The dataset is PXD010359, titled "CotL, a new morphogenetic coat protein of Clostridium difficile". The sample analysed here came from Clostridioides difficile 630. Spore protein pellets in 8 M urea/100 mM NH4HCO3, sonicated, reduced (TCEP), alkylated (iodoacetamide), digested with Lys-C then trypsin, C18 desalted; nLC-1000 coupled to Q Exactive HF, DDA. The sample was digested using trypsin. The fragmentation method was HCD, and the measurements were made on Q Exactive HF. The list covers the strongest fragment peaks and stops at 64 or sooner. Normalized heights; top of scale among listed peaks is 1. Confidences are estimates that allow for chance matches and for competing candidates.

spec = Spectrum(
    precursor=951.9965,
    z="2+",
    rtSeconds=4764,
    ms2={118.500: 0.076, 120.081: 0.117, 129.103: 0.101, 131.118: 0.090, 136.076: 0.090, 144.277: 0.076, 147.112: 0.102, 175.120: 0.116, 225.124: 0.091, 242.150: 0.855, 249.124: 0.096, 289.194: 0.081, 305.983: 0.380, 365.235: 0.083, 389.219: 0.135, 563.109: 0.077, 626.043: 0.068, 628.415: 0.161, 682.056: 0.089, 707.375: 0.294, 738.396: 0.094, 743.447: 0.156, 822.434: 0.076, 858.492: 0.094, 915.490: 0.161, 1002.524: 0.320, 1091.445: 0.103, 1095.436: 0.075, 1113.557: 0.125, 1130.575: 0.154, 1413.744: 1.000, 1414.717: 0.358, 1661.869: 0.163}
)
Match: IQFTPSVQSGN[Deamidated]DVLQIR [98%]
Chemical formula: C83H135N23O28
Calculated mass: 1901.9847 Da
Share of listed intensity explained: 66%
Backbone bonds with an ion: 9 of 16
Protein: ABC-type transport system, ATP-binding protein (CD630_01700, Q18CQ9)
Species: Clostridioides difficile
Explained peaks:
175.120: y(1)
628.415: y(5)
743.447: y(6)
915.490: y(8)
1002.524: y(9)
1130.575: y(10)
1413.744: y(13)
707.375: y(13) 2+
1661.869: y(15)
242.150: b(2)
389.219: b(3)
1113.557: y(10)-NH3
822.434: y(15)-H2O 2+
225.124: b(2)-NH3
249.124: FT internal
120.081: Imm-F